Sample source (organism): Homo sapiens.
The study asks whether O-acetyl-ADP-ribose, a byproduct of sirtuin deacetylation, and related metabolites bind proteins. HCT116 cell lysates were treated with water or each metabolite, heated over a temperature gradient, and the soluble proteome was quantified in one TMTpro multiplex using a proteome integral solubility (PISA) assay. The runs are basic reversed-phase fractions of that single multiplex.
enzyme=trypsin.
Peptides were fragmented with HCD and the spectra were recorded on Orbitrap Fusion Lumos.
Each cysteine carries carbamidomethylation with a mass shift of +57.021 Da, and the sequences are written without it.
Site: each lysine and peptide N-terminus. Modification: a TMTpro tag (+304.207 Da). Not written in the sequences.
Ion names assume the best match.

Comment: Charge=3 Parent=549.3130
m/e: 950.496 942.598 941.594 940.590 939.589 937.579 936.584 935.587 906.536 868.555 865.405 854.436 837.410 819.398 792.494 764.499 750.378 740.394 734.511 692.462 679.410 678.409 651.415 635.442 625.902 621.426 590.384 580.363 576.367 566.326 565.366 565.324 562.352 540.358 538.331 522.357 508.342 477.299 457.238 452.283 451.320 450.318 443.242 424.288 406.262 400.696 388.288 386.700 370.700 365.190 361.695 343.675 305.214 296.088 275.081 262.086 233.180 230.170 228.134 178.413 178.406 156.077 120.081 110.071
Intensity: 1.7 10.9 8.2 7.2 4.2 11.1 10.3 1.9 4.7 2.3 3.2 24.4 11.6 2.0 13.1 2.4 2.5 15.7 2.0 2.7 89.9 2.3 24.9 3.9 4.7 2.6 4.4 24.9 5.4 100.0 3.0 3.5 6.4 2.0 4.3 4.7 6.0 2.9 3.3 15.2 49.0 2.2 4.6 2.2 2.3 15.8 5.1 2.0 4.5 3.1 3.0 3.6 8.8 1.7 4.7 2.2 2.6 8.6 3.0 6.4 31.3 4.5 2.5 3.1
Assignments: 451.320 -> y1 +K; 580.363 -> y2 +E; 740.394 -> y3 +C; 370.700 -> y3++; 854.436 -> y4 +N; 452.283 -> b1 +F; 566.326 -> b2 +N; 679.410 -> b3 +I; 792.494 -> b4 +I; 906.536 -> b5 +N; 562.352 -> y2-H2O; 361.695 -> y3-H2O++; 837.410 -> y4-NH3; 950.496 -> y5-NH3; 424.288 -> a1; 538.331 -> a2; 651.415 -> a3; 764.499 -> a4; 228.134 -> NI internal; 275.081 -> NC internal; 120.081 -> immonium F; 305.214 -> cleaved tag
Rank 1: FNIINCEK
Chance of being right: 0.99
Also possible: none found
Error: +1.0 ppm
Explained intensity: 66%
Backbone bonds with an ion: 7 of 7
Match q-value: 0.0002
Measured neutral mass: 1644.917 Da
Order taken from the database: none